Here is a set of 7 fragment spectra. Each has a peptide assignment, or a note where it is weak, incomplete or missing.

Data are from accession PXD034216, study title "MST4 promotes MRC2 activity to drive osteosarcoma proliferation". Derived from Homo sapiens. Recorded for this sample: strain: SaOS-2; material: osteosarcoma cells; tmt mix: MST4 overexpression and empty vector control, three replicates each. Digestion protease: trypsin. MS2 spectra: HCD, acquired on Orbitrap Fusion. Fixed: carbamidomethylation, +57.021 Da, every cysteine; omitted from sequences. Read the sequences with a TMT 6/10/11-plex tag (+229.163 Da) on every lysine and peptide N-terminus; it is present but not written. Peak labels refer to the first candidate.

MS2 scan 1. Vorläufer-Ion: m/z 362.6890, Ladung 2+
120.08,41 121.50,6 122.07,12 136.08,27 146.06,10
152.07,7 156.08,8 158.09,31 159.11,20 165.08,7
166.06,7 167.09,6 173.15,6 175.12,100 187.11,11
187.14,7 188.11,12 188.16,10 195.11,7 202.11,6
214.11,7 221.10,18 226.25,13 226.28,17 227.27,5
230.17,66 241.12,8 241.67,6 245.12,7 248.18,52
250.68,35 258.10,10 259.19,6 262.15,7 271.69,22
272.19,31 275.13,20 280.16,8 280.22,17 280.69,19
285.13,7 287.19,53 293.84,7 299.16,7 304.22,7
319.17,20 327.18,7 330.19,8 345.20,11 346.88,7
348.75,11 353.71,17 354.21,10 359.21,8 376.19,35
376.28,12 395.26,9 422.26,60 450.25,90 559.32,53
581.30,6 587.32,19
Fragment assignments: -
Top hit: none found

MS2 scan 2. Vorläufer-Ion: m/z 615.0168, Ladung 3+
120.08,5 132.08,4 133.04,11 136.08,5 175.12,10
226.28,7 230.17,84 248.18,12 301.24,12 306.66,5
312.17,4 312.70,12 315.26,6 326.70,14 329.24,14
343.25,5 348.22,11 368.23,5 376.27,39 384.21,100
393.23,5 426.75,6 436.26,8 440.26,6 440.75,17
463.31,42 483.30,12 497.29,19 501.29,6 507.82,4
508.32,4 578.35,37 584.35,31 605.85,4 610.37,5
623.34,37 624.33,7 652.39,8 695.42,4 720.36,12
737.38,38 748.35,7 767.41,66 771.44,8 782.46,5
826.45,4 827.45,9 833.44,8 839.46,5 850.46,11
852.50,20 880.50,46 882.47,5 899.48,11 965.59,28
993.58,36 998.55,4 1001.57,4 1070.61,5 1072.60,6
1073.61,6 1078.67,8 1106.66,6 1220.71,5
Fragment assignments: -
Top hit: unassigned

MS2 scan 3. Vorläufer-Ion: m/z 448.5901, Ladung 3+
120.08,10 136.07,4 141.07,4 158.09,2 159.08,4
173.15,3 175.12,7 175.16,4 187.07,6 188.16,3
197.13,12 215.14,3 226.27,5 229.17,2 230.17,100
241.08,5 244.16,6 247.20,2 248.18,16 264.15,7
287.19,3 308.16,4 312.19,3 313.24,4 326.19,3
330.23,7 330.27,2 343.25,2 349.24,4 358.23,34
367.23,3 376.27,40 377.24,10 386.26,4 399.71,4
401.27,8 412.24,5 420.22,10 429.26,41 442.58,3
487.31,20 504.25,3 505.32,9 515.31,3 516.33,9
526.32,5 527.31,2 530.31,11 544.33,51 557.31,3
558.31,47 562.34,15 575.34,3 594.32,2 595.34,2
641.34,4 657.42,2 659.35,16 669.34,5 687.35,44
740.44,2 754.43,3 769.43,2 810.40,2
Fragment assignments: 376.27 y1 +K, 505.32 y2 +E, 562.34 y3 +G, 358.23 b2 +AG, 487.31 y2-H2O, 244.16 y2-H2O++, 544.33 y3-H2O, 330.23 a2, 442.58 p-H2O+++, 230.17 whole tag
Top hit: AGPETPGEK (speculative, 35%); alternatively other (fair, 65%)

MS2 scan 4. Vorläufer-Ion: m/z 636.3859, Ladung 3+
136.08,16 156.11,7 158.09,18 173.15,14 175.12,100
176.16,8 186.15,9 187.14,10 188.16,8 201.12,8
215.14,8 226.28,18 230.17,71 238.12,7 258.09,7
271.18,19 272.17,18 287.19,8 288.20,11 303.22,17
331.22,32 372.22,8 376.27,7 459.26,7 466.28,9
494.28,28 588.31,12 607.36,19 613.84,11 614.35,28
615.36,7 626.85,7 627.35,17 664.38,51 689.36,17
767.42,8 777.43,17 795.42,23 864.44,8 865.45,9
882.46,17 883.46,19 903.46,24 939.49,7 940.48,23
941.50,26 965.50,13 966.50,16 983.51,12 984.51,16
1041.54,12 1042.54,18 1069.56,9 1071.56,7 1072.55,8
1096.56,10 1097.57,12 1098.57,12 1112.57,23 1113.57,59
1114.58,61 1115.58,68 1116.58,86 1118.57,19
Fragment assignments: -
Top hit: not identified

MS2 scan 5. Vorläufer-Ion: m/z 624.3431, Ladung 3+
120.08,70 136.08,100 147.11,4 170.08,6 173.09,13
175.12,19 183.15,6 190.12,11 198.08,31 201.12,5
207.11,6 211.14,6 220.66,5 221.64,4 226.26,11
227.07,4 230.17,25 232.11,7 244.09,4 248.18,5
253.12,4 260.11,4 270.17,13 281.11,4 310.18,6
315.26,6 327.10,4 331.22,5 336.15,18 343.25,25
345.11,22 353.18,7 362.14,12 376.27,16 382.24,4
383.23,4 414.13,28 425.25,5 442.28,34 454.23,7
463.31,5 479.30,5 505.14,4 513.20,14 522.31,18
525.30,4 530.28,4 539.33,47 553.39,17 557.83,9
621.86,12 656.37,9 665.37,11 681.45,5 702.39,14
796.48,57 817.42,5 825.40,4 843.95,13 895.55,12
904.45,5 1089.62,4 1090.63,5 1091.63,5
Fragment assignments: -
Top hit: no reliable match

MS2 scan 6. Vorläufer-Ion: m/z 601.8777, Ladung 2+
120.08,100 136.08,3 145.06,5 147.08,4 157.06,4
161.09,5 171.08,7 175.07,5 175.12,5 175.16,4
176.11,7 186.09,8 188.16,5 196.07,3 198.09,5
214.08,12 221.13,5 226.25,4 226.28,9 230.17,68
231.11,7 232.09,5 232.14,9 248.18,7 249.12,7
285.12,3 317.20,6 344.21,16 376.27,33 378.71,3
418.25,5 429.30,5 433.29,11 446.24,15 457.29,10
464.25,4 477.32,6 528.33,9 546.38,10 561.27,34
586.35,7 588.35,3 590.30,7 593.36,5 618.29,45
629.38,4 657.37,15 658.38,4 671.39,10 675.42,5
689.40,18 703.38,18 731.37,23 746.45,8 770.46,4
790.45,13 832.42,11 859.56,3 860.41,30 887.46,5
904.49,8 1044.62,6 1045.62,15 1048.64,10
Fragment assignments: 376.27 y1 +K, 433.29 y2 +G, 546.38 y3 +I, 675.42 y4 +E, 746.45 y5 +A, 344.21 b1 +N, 457.29 b2 +L, 528.33 b3 +A, 657.37 b4 +E, 770.46 b5 +I, 429.30 a2, 629.38 a4, 593.36 p-NH3++, 230.17 whole tag
Top hit: NLAEIGK (good, 85%); alternatively other (speculative, 15%)
Calculated monoisotopic mass: 1201.7436 Da | Matched intensity: 27%

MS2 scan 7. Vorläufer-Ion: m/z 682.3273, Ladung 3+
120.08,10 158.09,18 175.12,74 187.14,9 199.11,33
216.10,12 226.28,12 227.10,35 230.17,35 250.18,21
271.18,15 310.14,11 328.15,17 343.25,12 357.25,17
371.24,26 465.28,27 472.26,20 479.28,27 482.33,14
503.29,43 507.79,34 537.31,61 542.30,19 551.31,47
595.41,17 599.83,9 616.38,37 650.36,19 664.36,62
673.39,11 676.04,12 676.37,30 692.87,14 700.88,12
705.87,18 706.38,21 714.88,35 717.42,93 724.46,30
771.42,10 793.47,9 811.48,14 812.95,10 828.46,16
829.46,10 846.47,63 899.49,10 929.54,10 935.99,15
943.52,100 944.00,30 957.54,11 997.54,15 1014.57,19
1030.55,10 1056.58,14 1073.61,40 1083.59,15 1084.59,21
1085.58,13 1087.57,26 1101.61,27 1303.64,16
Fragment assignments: -
Top hit: none found